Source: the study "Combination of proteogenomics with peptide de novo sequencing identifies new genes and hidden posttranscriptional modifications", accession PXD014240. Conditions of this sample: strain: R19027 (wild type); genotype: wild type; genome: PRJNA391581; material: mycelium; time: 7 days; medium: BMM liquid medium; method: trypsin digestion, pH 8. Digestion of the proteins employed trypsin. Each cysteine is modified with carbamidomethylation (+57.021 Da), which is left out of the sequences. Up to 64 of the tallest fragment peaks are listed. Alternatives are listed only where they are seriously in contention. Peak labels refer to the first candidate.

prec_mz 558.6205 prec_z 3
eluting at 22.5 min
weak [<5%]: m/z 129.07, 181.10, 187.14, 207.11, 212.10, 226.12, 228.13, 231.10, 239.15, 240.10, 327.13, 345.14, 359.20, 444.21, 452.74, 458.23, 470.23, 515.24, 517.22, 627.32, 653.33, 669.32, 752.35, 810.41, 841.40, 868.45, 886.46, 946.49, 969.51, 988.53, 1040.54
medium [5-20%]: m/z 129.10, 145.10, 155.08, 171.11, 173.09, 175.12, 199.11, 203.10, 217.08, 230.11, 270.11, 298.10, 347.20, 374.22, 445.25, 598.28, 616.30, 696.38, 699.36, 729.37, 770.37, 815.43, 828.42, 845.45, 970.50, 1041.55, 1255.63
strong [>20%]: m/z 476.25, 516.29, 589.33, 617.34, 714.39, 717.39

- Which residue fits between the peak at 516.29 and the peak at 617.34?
  Delta = 101.05; match: threonine (T) (residue mass 101.05).

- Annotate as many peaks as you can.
  145.10	a2
155.08	b2-18
171.11	VA internal
173.09	b2
175.12	y1
181.10	TP-18 internal
199.11	TP internal
212.10	TQ-18 internal
217.08	TD internal
228.13	QV internal
230.11	TQ internal
270.11	b3-18
327.13	DTQ-18 internal
345.14	DTQ internal
374.22	y3
444.21	DTQV internal
445.25	y4
516.29	y5
517.22	b5
598.28	b6-18
616.30	b6
617.34	y6
669.32	b7-18
696.38	y7-18
714.39	y7
770.37	b8-18
815.43	y8
841.40	b9-18
886.46	y9
969.51	y10-18
970.50	y10-17
1040.54	y11-18

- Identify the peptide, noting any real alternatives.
  ATDTQVATATPTAAAQR
Estimated confidence: high, 99%

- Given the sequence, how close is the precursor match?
  That is an error of +1.0 ppm, since the calculated m/z is 558.6200.

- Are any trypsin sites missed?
  Zero.

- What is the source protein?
  Translocation protein SEC62 (SMACR_01015, A0A8S8ZUW4), residues 386 to 402.

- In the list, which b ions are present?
  b2, b5 and b6.